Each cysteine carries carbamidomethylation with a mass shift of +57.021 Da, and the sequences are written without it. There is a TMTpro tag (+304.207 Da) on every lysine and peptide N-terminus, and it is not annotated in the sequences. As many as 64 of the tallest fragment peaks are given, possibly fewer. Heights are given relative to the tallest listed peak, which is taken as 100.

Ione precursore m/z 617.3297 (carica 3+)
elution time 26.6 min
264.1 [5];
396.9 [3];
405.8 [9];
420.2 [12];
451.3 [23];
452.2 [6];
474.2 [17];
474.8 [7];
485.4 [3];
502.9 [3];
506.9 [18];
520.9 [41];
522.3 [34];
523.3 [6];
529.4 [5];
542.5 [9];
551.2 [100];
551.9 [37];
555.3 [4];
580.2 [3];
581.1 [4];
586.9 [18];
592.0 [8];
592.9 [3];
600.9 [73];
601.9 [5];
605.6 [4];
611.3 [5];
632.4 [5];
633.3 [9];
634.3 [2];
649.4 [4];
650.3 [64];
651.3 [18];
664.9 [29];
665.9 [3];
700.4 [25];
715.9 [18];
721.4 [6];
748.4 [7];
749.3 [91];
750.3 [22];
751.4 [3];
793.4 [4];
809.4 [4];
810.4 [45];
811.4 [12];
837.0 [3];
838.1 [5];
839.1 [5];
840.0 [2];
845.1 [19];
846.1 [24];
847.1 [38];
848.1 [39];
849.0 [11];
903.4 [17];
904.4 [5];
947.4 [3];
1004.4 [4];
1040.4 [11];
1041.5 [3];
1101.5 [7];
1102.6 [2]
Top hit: DTEVPGHCQAK [0.99]
Modified residues: only the fixed ones
Theoretical neutral mass: 1848.9649 Da
Bonds covered: 8 of 10
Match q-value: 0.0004
Observed mass: 1848.967 Da
Residues whose order the peaks leave open: T2-V4
Labelled peaks: 551.2 -> y7++; 749.3 -> b4; 600.9 -> b8++ or y8++; 650.3 -> y3; 810.4 -> y4; 520.9 -> b7++; 522.3 -> y2; 664.9 -> b9++; 700.4 -> b10++; 451.3 -> y1; 750.3 -> b4 iso1; 715.9 -> y10++; 651.3 -> y3 iso1; 474.2 -> y5++; 903.4 -> b6; 811.4 -> y4 iso1; 420.2 -> b1; 1040.4 -> b7; 633.3 -> y3-NH3; 405.8 -> y4++; 1101.5 -> y7; 523.3 -> y2 iso1; 721.4 -> a4; 904.4 -> b6 iso1; 793.4 -> y4-NH3; 1004.4 -> y6; 947.4 -> y5; 502.9 -> y6++; 1041.5 -> b7 iso1; 1102.6 -> y7 iso1; 634.3 -> y3-NH3 iso1

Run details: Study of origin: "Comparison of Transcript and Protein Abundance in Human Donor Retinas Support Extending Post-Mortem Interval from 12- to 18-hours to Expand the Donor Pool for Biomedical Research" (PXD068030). The biological material was derived from Homo sapiens. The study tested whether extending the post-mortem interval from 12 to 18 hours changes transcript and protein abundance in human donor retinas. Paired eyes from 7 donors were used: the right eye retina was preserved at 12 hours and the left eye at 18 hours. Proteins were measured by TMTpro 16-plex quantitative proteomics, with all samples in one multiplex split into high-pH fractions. The peptides come from proteins digested with trypsin. The spectra come from Orbitrap Eclipse, and fragmentation was by CID. Low-resolution MS/MS; allow 0.5 m/z on fragment masses.